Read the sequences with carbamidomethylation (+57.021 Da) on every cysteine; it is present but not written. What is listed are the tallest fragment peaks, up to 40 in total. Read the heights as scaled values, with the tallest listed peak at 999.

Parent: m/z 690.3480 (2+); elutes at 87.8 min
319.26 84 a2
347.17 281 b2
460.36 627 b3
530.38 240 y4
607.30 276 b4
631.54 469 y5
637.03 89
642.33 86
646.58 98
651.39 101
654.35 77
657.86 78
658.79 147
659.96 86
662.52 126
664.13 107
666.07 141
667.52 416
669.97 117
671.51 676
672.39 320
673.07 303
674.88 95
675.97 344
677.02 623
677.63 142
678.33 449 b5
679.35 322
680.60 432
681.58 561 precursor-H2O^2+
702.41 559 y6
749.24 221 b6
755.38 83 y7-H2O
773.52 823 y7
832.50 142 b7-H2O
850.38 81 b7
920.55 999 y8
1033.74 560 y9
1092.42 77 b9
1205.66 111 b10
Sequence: CWLFAATNQLR
Confidence: 0.99
Not ruled out: none found
Mods: only the fixed ones | Molecular formula: C62H94N18O16S | Calculated monoisotopic mass: 1378.6816 Da | Intensity explained: 57% | Backbone bonds with an ion: 8 of 10 | Precursor neutral mass: 1378.681 Da | Stretches of unproven order: C1-W2, N8-Q9

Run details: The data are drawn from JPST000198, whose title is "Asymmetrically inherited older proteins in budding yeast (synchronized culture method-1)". The sample was sourced from Saccharomyces cerevisiae. Conditions of this sample: material: mother cells; treatment: alpha-factor synchronization; time: one cell cycle after G1 release; fraction: fraction 21. Digestion of the proteins employed trypsin. Instrument = LTQ Orbitrap. Low-resolution MS/MS; allow 0.5 m/z on fragment masses.